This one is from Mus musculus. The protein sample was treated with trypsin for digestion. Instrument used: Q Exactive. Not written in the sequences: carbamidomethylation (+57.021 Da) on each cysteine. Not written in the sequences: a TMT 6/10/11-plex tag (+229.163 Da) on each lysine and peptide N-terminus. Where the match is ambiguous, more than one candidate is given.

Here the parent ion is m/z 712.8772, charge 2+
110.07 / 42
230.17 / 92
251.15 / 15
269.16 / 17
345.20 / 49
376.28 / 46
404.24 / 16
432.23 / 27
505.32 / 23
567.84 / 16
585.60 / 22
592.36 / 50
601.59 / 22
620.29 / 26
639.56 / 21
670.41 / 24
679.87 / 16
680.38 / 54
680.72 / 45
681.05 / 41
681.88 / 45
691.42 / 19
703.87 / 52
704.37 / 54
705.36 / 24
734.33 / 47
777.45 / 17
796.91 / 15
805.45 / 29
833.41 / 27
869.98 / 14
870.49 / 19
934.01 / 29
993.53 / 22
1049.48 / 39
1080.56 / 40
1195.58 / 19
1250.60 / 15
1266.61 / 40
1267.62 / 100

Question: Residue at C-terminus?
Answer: K = lysine.

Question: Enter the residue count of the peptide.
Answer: Length: 9 residues.

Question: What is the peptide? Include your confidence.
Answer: {"DSGMNVSEK": "confident, 99%"}

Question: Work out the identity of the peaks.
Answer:
376.28,y1+
505.32,y2+
592.36,y3+
691.42,y4+
805.45,y5+
993.53,y7+
1080.56,y8+
345.20,b1+
432.23,b2+
620.29,b4+
734.33,b5+
833.41,b6+
1049.48,b8+
404.24,a2+
703.87,p-H2O++
704.37,p-NH3++
230.17,whole tag

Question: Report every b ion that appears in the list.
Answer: b1, b2, b4, b5, b6 and b8.

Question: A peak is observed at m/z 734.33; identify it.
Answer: m/z 734.33 represents b5+, namely the first 5 residues (DSGMN), charge 1+.

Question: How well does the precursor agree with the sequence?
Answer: Error +1.1 ppm vs. calculated m/z 712.8764.